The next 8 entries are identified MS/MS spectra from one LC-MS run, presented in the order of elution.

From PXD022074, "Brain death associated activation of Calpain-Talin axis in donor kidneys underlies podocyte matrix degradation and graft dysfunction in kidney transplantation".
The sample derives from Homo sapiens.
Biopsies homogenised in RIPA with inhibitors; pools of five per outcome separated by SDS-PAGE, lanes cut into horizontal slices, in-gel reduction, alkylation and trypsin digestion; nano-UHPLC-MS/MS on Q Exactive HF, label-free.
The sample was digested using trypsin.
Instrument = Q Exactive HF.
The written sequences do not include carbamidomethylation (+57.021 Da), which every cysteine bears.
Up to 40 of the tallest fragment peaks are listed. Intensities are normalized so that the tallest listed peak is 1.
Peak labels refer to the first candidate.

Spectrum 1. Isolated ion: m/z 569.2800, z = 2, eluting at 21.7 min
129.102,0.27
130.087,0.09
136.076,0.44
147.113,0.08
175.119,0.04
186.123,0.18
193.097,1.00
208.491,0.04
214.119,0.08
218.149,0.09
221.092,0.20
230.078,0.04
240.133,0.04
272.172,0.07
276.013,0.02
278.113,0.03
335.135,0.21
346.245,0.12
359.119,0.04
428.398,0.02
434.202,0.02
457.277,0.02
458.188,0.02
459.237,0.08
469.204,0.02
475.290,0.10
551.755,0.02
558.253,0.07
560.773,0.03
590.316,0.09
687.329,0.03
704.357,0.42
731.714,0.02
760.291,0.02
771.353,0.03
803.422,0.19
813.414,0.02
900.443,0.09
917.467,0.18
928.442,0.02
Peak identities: {"y1 +K": 147.113, "y2 +A": 218.149, "y3 +K": 346.245, "y4 +E": 475.290, "y5 +D": 590.316, "y6 +N": 704.357, "y7 +V": 803.422, "y8 +N": 917.467, "y8++": 459.237, "b2 +GY": 221.092, "b3 +N": 335.135, "b4 +V": 434.202, "y1-H2O": 129.102, "y1-NH3": 130.087, "y4-H2O": 457.277, "y6-NH3": 687.329, "y8-NH3": 900.443, "a2": 193.097, "precursor-NH3++": 560.773, "int. NV-CO": 186.123, "int. NV": 214.119, "int. ND": 230.078, "int. YN": 278.113, "int. NDE": 359.119, "int. VNDE": 458.188, "immonium Y": 136.076}
What it could be:
- GYNVNDEKAK	99%
PTMs: none | Theoretical neutral mass: 1136.5462 Da | Precursor mass error: -0.7 ppm

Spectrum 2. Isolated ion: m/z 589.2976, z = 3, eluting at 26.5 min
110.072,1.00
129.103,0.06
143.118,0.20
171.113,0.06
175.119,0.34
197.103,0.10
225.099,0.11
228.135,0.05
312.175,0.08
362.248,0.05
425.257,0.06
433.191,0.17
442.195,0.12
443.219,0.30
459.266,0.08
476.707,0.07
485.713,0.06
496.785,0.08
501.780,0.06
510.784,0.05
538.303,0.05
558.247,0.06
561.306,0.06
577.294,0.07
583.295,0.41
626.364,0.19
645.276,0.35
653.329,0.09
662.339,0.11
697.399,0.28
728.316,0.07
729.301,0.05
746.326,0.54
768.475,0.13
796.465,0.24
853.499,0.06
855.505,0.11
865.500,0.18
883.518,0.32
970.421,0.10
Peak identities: {"y1 +R": 175.119, "y2 +H": 312.175, "y3 +M": 443.219, "y4 +D": 558.247, "y5 +S": 645.276, "y6 +T": 746.326, "y7++ +H": 442.195, "y8 +S": 970.421, "y8++": 485.713, "b2 +AV": 171.113, "b3 +G": 228.135, "b6 +RLE": 626.364, "b7 +A": 697.399, "b8 +V": 796.465, "b10++ +SH": 510.784, "b11++ +T": 561.306, "b13++ +SD": 662.339, "y6-H2O": 728.316, "y6-NH3": 729.301, "y7-H2O++": 433.191, "y8-H2O++": 476.707, "b9-H2O": 865.500, "b10-H2O++": 501.780, "b13-H2O++": 653.329, "a2": 143.118, "a8": 768.475, "precursor-H2O+++": 583.295, "int. SH-CO": 197.103, "int. SH": 225.099, "immonium H": 110.072}
What it could be:
- AVGRLEAVSHTSDMHR	99%
PTMs: none | Theoretical neutral mass: 1764.8689 Da | Precursor mass error: +1.1 ppm

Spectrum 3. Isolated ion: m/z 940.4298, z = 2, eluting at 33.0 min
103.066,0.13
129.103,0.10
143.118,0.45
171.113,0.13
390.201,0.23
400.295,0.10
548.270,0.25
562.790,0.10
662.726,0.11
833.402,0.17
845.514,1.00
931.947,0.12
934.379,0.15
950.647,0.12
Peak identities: {"y3 +NEK": 390.201, "y5 +SA": 548.270, "y8 +GLD": 833.402, "b2 +AV": 171.113, "b8": 934.379, "y1-H2O": 129.103, "a2": 143.118}
What it could be:
- AVECCDKALGLDSANEK	90%
PTMs: only the fixed ones | Theoretical neutral mass: 1878.8452 Da | Precursor mass error: -0.1 ppm

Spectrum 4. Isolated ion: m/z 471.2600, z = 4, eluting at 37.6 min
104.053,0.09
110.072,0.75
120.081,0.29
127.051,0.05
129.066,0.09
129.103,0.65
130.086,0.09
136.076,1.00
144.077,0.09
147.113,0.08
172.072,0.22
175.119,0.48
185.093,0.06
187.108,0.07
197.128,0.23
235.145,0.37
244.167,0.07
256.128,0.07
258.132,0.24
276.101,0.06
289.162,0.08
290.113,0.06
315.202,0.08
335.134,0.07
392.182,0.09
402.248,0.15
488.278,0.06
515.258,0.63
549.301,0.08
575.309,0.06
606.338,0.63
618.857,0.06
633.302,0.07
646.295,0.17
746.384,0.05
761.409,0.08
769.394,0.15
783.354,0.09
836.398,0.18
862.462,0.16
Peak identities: {"y1 +R": 175.119, "y4 +PQD": 515.258, "y4++": 258.132, "y5 +M": 646.295, "y6 +H": 783.354, "y6++": 392.182, "b11++": 618.857, "int. PSA": 256.128, "immonium M": 104.053, "immonium H": 110.072, "immonium F": 120.081}
What it could be:
- KPSALKFEVVHMPQDR	90%
PTMs: none | Theoretical neutral mass: 1880.9931 Da | Precursor mass error: +9.4 ppm

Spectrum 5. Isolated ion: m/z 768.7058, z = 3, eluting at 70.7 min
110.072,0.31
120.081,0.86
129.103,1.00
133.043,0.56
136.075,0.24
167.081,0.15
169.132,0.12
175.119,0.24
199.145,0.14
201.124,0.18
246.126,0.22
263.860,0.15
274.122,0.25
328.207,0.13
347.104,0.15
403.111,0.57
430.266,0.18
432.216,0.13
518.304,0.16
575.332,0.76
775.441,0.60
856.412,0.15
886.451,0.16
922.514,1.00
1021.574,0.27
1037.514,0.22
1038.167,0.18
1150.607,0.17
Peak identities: {"y1 +R": 175.119, "y4 +PVF": 518.304, "y5 +G": 575.332, "y7 +SI": 775.441, "y8 +F": 922.514, "y9 +V": 1021.574, "y15++": 886.451, "b3-NH3": 403.111, "int. SI": 201.124, "int. CI-CO": 246.126, "int. CI": 274.122, "int. CAD": 347.104, "immonium F": 120.081, "immonium C(cam)": 133.043}
What it could be:
- QMCICADFEKVFSIGPVFR	90%
PTMs: only the fixed ones | Theoretical neutral mass: 2303.0901 Da | Precursor mass error: +2.4 ppm

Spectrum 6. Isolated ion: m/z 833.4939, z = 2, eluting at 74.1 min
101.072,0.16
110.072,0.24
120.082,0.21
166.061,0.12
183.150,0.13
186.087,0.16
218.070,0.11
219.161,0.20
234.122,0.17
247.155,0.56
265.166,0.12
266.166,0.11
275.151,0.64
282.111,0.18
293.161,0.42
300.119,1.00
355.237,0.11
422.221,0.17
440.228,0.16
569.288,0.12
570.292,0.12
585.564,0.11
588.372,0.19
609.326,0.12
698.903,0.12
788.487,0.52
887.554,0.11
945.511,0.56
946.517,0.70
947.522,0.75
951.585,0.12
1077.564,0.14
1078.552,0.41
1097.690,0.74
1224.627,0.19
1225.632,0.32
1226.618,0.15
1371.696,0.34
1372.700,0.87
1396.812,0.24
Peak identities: {"y6": 588.372, "y8 +SI": 788.487, "y9 +V": 887.554, "y11 +PL": 1097.690, "y14 +PSD": 1396.812, "y14++": 698.903, "b6": 569.288, "b10-H2O": 947.522, "int. PSD": 300.119, "int. PSDPLV": 609.326}
What it could be:
- VGIPSDPLVSIGALISK	90%
PTMs: none | Theoretical neutral mass: 1664.9713 Da | Precursor mass error: +1.2 ppm

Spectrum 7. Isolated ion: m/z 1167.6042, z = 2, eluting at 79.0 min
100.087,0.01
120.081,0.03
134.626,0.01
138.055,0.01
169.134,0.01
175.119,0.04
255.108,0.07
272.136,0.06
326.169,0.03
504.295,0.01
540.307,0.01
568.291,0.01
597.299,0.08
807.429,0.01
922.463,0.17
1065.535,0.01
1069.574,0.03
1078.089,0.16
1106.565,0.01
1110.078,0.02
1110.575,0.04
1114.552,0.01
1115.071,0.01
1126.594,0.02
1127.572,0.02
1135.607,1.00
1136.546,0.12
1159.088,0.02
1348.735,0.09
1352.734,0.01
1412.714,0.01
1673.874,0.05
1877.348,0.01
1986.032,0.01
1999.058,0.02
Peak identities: {"y1 +R": 175.119, "y4 +FVM[Oxidation]": 568.291, "y11": 1412.714, "y18++": 1110.078, "b2 +DR": 272.136, "b5 +PVE": 597.299, "b7 +PL": 807.429, "b8 +D": 922.463, "b10 +LA": 1106.565, "b12 +VF": 1352.734, "y4-CH4SO": 504.295, "y11-CH4SO": 1348.735, "y17-CH4SO": 1999.058, "y18-CH4SO++": 1078.089, "b2-NH3": 255.108, "precursor-CH4SO++": 1135.607, "precursor-NH3++": 1159.088, "int. PVE": 326.169, "immonium F": 120.081, "y18++ isotope": 1110.575}
What it could be:
- DRPVEPLDLAVFWVEFVM[Oxidation]R	99%
PTMs: oxidation on M18 | Theoretical neutral mass: 2333.1878 Da | Precursor mass error: +2.6 ppm

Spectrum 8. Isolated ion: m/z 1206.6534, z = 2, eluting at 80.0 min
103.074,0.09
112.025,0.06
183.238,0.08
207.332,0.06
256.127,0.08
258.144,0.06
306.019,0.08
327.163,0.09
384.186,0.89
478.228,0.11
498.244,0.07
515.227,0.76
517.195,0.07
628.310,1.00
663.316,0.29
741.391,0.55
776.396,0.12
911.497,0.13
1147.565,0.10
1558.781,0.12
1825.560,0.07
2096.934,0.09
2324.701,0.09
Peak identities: {"y4": 478.228, "y6 +GQ": 663.316, "y7 +L": 776.396, "y12": 1147.565, "b3 +[Acetyl]-AAA": 256.127, "b4 +A": 327.163, "b5 +G": 384.186, "b6 +M": 515.227, "b7 +L": 628.310, "b8 +L": 741.391, "b10 +LG": 911.497, "y2-H2O": 258.144}
What it could be:
- [Acetyl]-AAAAGMLLLGLLQAGGSVLGQAMEK	90%
PTMs: acetylation on the N-terminus | Theoretical neutral mass: 2411.2916 Da | Precursor mass error: +0.3 ppm